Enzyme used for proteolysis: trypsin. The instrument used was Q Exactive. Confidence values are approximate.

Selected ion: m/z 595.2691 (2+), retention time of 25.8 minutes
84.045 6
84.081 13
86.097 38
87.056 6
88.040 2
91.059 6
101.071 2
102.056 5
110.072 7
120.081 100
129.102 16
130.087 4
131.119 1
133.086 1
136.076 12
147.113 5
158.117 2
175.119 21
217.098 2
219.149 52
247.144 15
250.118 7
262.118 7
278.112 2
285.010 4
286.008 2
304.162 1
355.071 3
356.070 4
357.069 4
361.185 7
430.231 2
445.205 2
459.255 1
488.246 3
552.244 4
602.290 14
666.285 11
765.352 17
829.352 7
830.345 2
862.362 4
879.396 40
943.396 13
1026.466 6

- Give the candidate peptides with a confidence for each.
  VFNYNTM(+15.99)ER (0.99)

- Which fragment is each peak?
  120.08 (imm. F); 219.15 (a2); 879.40 (y7-CH4SO); 175.12 (y1); 765.35 (y6-CH4SO); 247.14 (b2); 602.29 (y5-CH4SO); 943.40 (y7); 136.08 (imm. Y); 666.29 (y5); 361.19 (b3); 829.35 (y6); 262.12 (int(FN)); 250.12 (int(NY-CO)); 87.06 (imm. N); 1026.47 (y8-CH4SO); 84.05 (imm. E-H2O); 102.06 (imm. E); 552.24 (y4); 488.25 (y4-CH4SO); 278.11 (int(NY)); 304.16 (y2)

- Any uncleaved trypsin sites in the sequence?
  Zero.